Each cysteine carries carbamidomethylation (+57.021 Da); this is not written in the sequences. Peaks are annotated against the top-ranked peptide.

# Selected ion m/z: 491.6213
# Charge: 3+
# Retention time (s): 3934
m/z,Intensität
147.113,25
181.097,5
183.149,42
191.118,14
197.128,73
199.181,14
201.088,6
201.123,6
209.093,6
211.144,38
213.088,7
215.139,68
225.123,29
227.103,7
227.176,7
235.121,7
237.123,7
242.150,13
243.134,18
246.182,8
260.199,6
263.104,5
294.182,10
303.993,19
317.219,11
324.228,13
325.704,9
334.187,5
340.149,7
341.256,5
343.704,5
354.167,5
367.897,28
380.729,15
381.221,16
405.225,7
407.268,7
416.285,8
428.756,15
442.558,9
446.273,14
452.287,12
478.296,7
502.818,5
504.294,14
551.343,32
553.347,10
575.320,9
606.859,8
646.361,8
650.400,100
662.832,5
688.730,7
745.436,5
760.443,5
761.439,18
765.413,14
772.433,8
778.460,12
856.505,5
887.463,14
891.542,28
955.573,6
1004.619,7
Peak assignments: 147.11 = y1; 246.18 = y2; 317.22 = y3; 416.29 = y4; 553.35 = y5; 650.40 = y6; 325.70 = y6^2+; 778.46 = y7; 891.54 = y8; 446.27 = y8^2+; 1004.62 = y9; 502.82 = y9^2+; 551.34 = y10^2+; 367.90 = y10^3+; 243.13 = b2; 761.44 = y7-NH3; 381.22 = y7-NH3^2+; 606.86 = y11-H2O^2+; 225.12 = b2-H2O; 354.17 = b3-H2O; 215.14 = a2; 183.15 = int. PL-CO; 199.18 = int. LL-CO; 209.09 = int. EP-H2O; 211.14 = int. PL; 227.10 = int. EP; 227.18 = int. LL; 235.12 = int. PH; 242.15 = int. LQ; 324.23 = int. PLL; 334.19 = int. PHV; 405.23 = int. PHVA; 452.29 = int. PLLQ; 504.29 = int. PHVAV
Candidate: ELEPLLQPHVAVK
Est. probability: 0.99
Could also be: none in contention
Formula: C68H113N17O19; Precursor mass error: +1.5 ppm; Matched intensity: 67%; Protein match: UDP-N-acetylglucosamine pyrophosphorylase 1 like 1 (UAP1L1, A0AAA9SCQ9); Protein positions: 347-359; Protein's organism: Bos taurus; Neutral mass: 1471.842 Da; Residues whose order the peaks leave open: E1-L2

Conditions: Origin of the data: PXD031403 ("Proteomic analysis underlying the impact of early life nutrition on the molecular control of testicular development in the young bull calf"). Species of origin: Bos taurus. Recorded for this sample: material: testes parenchyma. The sample was digested using trypsin. Acquired on Q Exactive with HCD.